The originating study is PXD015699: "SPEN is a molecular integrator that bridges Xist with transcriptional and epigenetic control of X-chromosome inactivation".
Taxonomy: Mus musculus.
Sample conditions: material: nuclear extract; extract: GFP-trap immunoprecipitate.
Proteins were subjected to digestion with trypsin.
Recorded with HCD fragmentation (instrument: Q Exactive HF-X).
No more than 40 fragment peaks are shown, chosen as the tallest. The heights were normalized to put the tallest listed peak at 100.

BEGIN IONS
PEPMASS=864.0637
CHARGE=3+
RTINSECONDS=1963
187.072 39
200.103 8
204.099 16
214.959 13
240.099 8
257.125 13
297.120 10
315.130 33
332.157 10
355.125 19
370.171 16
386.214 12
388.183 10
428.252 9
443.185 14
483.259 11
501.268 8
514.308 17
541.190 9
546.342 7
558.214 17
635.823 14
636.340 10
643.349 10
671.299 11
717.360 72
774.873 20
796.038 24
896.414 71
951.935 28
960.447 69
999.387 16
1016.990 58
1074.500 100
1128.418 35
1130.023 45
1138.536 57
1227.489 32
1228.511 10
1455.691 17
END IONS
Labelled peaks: 1074.500 (y18²⁺), 717.360 (y12²⁺), 896.414 (y15²⁺), 960.447 (y16²⁺), 1016.990 (y17²⁺), 1138.536 (y19²⁺), 1130.023 (y19-NH3²⁺), 187.072 (b2), 315.130 (b3), 951.935 (y16-NH3²⁺), 774.873 (y13²⁺), 558.214 (b5), 514.308 (y4), 635.823 (y11²⁺), 443.185 (b4), 257.125 (internal QQ), 386.214 (y3), 671.299 (b6), 643.349 (y5), 297.120 (b3-H2O), 541.190 (b5-NH3), 200.103 (internal AQ)
Candidate sequences:
1. DAQQDLQDQDYRTGPSEEKPNR: 0.99
PTMs: none | Chemical formula: C105H164N34O43 | Calculated monoisotopic mass: 2589.1692 Da | Protein: RNA binding motif protein 6 (Rbm6, S4R1W5) | Taxon: Mus musculus | Residues the ladder does not order: D1-A2, D8-Q9, R12-E17, P20-R22